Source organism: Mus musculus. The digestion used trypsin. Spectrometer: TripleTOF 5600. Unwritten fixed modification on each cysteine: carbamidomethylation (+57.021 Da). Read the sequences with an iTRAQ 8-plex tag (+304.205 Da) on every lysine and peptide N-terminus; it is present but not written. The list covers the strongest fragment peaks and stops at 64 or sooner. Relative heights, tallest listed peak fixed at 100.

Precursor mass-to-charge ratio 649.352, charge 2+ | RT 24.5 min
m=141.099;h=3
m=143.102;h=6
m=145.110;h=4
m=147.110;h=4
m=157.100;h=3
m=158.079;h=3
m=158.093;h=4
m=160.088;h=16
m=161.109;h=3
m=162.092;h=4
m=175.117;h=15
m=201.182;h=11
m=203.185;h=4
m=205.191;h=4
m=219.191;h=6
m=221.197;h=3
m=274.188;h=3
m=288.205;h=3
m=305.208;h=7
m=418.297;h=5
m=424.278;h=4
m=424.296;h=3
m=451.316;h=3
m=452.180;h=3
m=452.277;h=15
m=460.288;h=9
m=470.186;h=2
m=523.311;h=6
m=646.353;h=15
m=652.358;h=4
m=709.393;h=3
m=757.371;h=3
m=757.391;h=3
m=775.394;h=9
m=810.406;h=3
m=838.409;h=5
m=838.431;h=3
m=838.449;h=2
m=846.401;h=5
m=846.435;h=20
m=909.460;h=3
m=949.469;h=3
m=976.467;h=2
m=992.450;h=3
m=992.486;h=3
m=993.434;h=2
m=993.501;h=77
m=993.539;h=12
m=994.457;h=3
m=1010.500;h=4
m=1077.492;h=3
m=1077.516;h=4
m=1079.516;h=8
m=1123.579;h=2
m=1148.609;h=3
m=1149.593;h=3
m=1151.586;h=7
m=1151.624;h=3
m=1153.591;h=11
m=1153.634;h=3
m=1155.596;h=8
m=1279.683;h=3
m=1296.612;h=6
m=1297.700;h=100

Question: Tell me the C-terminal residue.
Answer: Arginine (R)

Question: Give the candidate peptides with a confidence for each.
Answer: FAEGEATLR (prob. 99%)

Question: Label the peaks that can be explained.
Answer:
1297.700,p
846.435,y8
452.277,b1
175.117,y1
646.353,y6
775.394,y7
460.288,y4
523.311,b2
158.093,y1-NH3
1010.500,b7
652.358,b3
424.278,a1
838.431,b5
992.486,b7-H2O
909.460,b6
709.393,b4
757.391,y7-H2O
288.205,y2
1123.579,b8

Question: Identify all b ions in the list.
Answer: b1, b2, b3, b4, b5, b6, b7 and b8.

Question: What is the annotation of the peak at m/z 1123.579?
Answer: The peak at m/z 1123.579 comes from b8, that is, the first 8 residues (FAEGEATL), charge 1+.

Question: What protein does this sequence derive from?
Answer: Glutamine--tRNA ligase (Qars1, Q8BML9), residues 395 to 403.